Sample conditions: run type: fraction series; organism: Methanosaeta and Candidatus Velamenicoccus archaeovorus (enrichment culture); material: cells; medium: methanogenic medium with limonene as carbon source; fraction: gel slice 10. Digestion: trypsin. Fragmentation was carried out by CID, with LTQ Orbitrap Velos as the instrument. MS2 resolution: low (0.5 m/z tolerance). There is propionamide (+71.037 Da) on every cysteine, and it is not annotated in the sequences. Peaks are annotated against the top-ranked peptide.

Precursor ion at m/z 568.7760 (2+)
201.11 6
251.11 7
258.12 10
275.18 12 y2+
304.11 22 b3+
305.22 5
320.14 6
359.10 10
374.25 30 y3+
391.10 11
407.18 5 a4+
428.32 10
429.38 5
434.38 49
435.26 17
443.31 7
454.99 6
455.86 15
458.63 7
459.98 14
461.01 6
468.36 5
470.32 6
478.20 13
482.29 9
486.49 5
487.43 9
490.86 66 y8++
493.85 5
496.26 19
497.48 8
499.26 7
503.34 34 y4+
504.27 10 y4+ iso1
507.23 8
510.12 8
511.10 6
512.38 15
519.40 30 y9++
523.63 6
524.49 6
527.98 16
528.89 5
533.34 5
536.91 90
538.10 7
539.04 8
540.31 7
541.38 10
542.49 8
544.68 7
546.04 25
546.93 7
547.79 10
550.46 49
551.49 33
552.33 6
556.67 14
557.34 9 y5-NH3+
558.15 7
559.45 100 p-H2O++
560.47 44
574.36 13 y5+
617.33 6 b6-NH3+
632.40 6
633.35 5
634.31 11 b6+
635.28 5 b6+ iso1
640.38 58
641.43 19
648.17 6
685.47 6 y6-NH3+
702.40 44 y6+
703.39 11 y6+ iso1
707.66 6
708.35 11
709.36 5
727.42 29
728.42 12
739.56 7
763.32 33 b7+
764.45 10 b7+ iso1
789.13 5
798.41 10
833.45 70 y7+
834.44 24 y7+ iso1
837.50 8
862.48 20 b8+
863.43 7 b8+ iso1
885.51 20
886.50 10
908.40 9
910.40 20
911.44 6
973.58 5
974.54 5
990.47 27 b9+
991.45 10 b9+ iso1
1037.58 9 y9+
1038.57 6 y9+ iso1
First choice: VGM(ox)MQAEVQK
Reliability: firm
Mods: oxidation on M3; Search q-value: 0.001; Observed mass: 1135.537 Da